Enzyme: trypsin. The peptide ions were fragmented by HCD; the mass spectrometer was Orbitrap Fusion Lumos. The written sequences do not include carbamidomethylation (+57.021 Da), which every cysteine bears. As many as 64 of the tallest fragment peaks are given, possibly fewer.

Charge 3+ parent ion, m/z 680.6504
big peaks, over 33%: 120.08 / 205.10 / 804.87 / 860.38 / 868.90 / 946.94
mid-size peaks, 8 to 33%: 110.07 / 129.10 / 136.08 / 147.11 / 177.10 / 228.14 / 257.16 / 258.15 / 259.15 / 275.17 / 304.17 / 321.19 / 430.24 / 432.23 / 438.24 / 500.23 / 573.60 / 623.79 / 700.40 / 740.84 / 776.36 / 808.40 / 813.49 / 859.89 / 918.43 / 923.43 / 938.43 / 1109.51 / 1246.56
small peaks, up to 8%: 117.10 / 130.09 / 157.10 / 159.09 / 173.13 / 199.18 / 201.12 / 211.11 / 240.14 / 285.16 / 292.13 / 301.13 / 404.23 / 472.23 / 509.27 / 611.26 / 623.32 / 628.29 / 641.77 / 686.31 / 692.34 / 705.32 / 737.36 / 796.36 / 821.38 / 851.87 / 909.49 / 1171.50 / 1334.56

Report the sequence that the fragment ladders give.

The uncharged mass of the precursor at m/z 680.6504 (3+) is 2038.929 Da.

Starting from water plus a proton (19.018), the y series reads from the C-terminus:
y1 147.11: +128.09 = K
y2 275.17: +128.06 = Q
y3 438.24: +163.07 = Y
y4 509.27: +71.03 = A
y5 623.32: +114.05 = N
y6 737.36: +114.04 = N
y7 808.40: +71.04 = A
y8 923.43: +115.03 = D
y9 1109.51: +186.08 = W
y10 1246.56: +137.05 = H
Subtracting the last y ion from MH+: 793.38 = unidentified residues

b series, read from the N-terminus, starting from a proton (1.007):
b2 205.10: +204.09 = a gap that fits F + G (order open)
b3 304.17: +99.07 = V
b4 432.23: +128.06 = Q

From b 432.23, y 1246.56 and the neutral mass: 362.15 = unidentified residues

Reading, N- to C-terminus: [204.09]VQ[362.15]HWDANNAYQK (unresolved stretches are given as masses).

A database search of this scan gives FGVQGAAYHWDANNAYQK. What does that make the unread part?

FG accounts for the 204.09 gap (calc. 204.090).
GAAY accounts for the 362.15 gap (calc. 362.159).
Calculated mass 2038.929 Da; observed 2038.929 Da.

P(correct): 99%
Ions assigned: imm H (110.07), imm F (120.08), y1-H2O (129.10), y1-NH3 (130.09), imm Y (136.08), y1 (147.11), int(GV) (157.10), imm W (159.09), a2 (177.10), b2 (205.10), y3-NH3 2+ (211.11), int(VQ) (228.14), y2-H2O (257.16), y2-NH3 (258.15), y2 (275.17), int(GVQ) (285.16), int(YQ) (292.13), int(YH) (301.13), b3 (304.17), a4 (404.23), b4 (432.23), y3 (438.24), y4 (509.27), y5 (623.32), y10 2+ (623.79), y11 2+ (705.32), y6 (737.36), y12 2+ (740.84), y13 2+ (776.36), y14-NH3 2+ (796.36), y14 2+ (804.87), y7 (808.40), y15-H2O 2+ (859.89), y15-NH3 2+ (860.38), y15 2+ (868.90), y16 2+ (918.43), y8 (923.43), y17 2+ (946.94), y9 (1109.51), y10 (1246.56)